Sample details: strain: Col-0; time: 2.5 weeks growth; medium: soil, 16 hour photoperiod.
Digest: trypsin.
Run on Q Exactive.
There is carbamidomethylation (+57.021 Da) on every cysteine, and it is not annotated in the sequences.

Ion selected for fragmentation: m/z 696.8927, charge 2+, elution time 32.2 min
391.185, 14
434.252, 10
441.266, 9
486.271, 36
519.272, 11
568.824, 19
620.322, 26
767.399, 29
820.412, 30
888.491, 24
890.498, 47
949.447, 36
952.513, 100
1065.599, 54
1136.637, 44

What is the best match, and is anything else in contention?
[Acetyl]-TIALGKFTKDEK (confident, 99%)

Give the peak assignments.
[(391.185, "y3"), (441.266, "b4"), (519.272, "y4"), (568.824, "y10(2+)"), (620.322, "y5"), (767.399, "y6"), (952.513, "y8"), (1065.599, "y9"), (1136.637, "y10")]

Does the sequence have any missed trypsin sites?
Missed sites: 2, after K6 and K9.

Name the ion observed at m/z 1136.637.
Peak at m/z 1136.637, assigned y10: the last 10 residues (ALGKFTKDEK), charge 1+.

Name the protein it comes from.
Photosystem II D2 protein (psbD, P56761), residues 2 to 13.

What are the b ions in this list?
b4.